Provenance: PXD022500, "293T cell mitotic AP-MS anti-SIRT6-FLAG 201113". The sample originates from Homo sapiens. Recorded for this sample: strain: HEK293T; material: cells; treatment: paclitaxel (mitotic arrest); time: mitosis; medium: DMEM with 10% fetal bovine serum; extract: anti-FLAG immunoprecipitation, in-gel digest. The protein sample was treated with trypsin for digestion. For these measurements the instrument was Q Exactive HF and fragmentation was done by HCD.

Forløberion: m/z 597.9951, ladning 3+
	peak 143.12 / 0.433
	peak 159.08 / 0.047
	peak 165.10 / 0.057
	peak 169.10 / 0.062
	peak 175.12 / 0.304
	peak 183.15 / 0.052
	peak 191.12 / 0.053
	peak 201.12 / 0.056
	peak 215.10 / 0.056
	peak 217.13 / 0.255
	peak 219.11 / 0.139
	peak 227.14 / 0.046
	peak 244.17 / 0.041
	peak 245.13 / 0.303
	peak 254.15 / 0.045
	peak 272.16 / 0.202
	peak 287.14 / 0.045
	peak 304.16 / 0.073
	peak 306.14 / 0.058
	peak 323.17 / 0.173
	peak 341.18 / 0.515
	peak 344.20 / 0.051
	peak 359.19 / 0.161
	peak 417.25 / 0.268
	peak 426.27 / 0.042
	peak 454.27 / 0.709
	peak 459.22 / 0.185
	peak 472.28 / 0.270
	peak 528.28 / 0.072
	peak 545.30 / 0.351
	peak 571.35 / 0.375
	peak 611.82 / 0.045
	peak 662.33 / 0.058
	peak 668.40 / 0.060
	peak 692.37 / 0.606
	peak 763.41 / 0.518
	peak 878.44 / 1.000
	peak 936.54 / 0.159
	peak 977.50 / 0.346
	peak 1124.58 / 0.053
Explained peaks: 175.12 -> y(1), 304.16 -> y(2), 417.25 -> y(3), 545.30 -> y(4), 692.37 -> y(5), 763.41 -> y(6), 878.44 -> y(7), 977.50 -> y(8), 1124.58 -> y(9), 272.16 -> b(2), 359.19 -> b(3), 472.28 -> b(4), 571.35 -> b(5), 668.40 -> b(6), 287.14 -> y(2)-NH3, 528.28 -> y(4)-NH3, 254.15 -> b(2)-H2O, 341.18 -> b(3)-H2O, 454.27 -> b(4)-H2O, 143.12 -> a(1), 244.17 -> a(2), 191.12 -> AF-CO internal, 201.12 -> SL internal, 215.10 -> VD internal, 217.13 -> PF-CO internal, 219.11 -> AF internal, 245.13 -> PF internal, 344.20 -> VPF internal, 459.22 -> PFVD internal
Assignment: [Carbamidomethyl]-LTSLVPFVDAFQLER
Est. probability: 75%
Lower-ranked matches: anything else - 25%